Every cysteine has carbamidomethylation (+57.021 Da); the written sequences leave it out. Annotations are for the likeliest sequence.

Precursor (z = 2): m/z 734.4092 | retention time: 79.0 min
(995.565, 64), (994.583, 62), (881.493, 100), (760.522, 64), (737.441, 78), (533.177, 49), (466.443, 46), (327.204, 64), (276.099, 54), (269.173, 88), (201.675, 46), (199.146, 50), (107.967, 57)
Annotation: [(269.173, "y2 +NK[Label:13C(6)15N(2)]"), (737.441, "y7"), (881.493, "y9 +GS"), (994.583, "y10 +L"), (199.146, "b2 +VV"), (327.204, "b3 +Q")]
Call: VVQM[Oxidation]LGSLGGQINK[Label:13C(6)15N(2)] (prob. 0.90)
Modified residues: oxidation on M4 and a heavy SILAC label on K14 | Elemental formula: C56[13C]6H110N16[15N]2O20S | Error: +2.2 ppm | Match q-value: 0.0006 | Order not fixed by the main ion series: G6-S7, L8-I12, N13-K14

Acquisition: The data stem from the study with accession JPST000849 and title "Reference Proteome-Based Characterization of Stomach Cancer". The sample was prepared from Homo sapiens. The sample: strain: MKN-45; material: cells; health: stomach cancer; fraction: fraction 7. The proteins had been digested by trypsin. The measurements used Q Exactive as the mass spectrometer and HCD for fragmentation.